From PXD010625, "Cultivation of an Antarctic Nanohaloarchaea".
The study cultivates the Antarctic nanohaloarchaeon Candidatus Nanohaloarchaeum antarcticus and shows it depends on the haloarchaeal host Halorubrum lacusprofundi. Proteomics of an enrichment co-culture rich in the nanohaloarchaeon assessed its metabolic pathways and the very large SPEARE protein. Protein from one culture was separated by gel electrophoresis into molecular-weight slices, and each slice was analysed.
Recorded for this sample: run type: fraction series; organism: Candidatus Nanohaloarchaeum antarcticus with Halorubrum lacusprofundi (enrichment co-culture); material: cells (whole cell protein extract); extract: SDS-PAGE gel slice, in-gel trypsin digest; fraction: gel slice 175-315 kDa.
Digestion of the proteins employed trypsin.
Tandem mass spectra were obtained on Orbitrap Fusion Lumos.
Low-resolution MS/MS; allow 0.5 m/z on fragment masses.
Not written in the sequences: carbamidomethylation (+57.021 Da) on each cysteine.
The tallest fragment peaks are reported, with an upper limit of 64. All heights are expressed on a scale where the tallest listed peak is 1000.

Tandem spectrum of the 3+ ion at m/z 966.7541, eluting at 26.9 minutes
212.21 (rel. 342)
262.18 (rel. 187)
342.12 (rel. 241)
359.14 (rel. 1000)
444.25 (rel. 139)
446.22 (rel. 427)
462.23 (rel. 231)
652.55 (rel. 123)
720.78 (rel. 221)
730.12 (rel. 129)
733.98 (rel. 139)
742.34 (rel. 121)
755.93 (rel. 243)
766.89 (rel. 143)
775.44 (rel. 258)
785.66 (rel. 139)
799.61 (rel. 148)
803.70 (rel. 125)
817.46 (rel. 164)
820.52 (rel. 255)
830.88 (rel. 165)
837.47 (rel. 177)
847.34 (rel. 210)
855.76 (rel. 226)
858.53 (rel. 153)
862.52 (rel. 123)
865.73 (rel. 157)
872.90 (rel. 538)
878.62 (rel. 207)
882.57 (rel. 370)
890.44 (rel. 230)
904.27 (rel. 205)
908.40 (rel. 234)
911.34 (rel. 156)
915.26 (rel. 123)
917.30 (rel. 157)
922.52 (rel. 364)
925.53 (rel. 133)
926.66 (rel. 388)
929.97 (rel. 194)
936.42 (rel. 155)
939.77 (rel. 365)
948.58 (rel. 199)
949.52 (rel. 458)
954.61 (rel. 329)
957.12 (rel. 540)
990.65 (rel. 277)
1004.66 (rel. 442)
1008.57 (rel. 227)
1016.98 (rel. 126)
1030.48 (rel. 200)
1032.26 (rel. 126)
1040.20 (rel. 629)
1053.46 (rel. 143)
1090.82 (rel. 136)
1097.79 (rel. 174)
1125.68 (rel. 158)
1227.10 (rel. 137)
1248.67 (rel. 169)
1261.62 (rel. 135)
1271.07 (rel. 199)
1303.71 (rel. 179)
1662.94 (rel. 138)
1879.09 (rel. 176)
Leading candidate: VSSAGQTEGHPHDVM(ox)ITDEAPNYSPNE (99%)
Modifications: oxidation on M15
Molecular formula: C120H180N34O48S
Backbone bonds with an ion: 12 of 26
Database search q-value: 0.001
Order not shown by the fragments: V1-G9, P11-D13, V14-M15, P21-Y23, N26-E27
Peaks accounted for: 359.14 y3, 1040.20 b20^2, 1004.66 b19^2, 446.22 y4, 882.57 b17^2, 939.77 b18^2, 954.61 b10, 775.44 b15^2, 820.52 y7, 342.12 y3-NH3, 262.18 y2, 1303.71 b13, 1879.09 b18, 817.46 b9, 1125.68 y20-H2O^2, 936.42 b10-H2O, 1662.94 b16, 1227.10 b23^2, 1261.62 b24-H2O^2, 652.55 b13^2, 742.34 b8-H2O